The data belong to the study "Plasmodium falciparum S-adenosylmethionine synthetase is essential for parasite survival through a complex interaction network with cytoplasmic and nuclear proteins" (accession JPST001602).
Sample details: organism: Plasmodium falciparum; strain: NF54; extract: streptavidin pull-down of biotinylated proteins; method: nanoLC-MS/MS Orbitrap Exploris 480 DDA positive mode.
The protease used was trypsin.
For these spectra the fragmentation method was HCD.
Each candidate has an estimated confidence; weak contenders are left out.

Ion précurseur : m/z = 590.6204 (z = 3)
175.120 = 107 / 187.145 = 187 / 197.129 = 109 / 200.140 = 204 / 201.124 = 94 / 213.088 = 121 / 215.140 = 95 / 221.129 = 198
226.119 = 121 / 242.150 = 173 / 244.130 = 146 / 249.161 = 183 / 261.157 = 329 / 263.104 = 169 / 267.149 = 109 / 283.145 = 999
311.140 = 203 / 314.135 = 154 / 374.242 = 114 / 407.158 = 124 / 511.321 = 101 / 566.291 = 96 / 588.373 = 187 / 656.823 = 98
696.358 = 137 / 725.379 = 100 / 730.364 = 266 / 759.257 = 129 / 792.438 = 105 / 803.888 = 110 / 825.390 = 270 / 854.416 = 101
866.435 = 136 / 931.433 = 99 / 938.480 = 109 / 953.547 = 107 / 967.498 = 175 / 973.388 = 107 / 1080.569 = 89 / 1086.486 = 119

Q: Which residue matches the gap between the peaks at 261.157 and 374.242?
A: The gap is 113.085, which matches leucine or isoleucine (L/I), residue mass 113.084.

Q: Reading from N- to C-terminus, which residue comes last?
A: That is lysine (K).

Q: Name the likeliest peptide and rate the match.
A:
  YFFDEDDHITLLNK: very high, 99%

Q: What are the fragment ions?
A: {"244.130": "y2-NH3", "261.157": "y2", "283.145": "a2", "311.140": "b2", "374.242": "y3", "588.373": "y5", "656.823": "y11++", "730.364": "y12++", "803.888": "y13++", "953.547": "y8"}

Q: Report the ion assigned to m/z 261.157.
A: Ion: y2. m/z: 261.157. Corresponds to the last 2 residues (NK), charge 1+.

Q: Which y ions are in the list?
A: y2, y3, y5, y8, y11, y12 and y13.